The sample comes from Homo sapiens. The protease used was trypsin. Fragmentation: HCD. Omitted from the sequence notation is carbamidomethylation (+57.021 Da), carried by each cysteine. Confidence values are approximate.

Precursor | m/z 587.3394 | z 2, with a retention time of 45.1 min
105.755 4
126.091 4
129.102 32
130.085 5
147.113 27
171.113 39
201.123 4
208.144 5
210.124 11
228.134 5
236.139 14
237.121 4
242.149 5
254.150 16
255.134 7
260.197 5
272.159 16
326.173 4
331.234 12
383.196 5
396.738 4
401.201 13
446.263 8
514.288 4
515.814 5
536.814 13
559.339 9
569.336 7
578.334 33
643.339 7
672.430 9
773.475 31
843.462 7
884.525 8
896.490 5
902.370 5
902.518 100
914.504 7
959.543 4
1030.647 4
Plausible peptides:
1. [+42.0106]-TKETLLDAIK (99%)
PTMs: acetylation on the N-terminus; Calculated monoisotopic mass: 1172.6653 Da; Mass error: -0.9 ppm; Backbone bonds with an ion: 9 of 9; Protein's organism: Homo sapiens; Order not shown by the fragments: none
Peak labels: y1-H2O = 129.102 | y1-NH3 = 130.085 | y1 = 147.113 | b2-H2O = 254.150 | b2-NH3 = 255.134 | y2 = 260.197 | b2 = 272.159 | y3 = 331.234 | b3-H2O = 383.196 | b3 = 401.201 | y4 = 446.263 | b9²⁺ = 514.288 | y9²⁺ = 515.814 | y5 = 559.339 | precursor-H2O²⁺ = 578.334 | y6 = 672.430 | y7 = 773.475 | b7 = 843.462 | y8-H2O = 884.525 | b8-H2O = 896.490 | y8 = 902.518